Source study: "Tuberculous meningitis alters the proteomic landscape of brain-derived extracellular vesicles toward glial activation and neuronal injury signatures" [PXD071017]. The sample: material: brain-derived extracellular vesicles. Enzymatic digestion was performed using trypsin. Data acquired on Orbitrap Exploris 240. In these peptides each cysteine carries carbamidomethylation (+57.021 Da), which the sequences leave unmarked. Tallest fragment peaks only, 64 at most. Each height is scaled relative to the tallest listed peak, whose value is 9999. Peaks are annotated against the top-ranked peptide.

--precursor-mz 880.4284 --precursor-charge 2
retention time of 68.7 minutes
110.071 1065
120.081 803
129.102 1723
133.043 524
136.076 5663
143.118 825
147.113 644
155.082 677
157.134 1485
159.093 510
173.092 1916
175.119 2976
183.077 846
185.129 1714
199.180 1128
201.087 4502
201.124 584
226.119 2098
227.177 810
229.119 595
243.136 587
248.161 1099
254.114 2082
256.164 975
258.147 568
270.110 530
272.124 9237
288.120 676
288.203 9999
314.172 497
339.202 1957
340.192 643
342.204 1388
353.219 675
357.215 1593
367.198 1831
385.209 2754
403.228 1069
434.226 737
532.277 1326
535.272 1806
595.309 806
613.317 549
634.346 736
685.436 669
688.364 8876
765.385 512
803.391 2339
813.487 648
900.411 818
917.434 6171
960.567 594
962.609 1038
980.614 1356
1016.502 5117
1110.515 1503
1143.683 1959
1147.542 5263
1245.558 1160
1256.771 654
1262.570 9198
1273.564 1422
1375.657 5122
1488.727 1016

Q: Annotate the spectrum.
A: {"int AL-CO": 157.134, "a2": 173.092, "y1": 175.119, "b2-H2O": 183.077, "int AL": 185.129, "int LL-CO": 199.180, "b2": 201.087, "int LD-CO": 201.124, "int LL": 227.177, "int LD": 229.119, "b3-H2O": 254.114, "int AAL": 256.164, "b3": 272.124, "y2": 288.203, "int LLD": 342.204, "a4": 357.215, "b4-H2O": 367.198, "b4": 385.209, "y3": 403.228, "y4": 532.277, "b6-H2O": 595.309, "b6": 613.317, "y6": 688.364, "y7": 803.391, "y8-NH3": 900.411, "y8": 917.434, "y9": 1016.502, "y10": 1147.542, "y11": 1262.570, "y12": 1375.657, "y13": 1488.727}

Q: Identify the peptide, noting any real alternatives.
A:
* EAALLDMVNDGVEDLR, firm

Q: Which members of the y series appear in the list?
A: y1, y2, y3, y4, y6, y7, y8, y9, y10, y11, y12 and y13.

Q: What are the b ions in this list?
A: b2, b3, b4 and b6.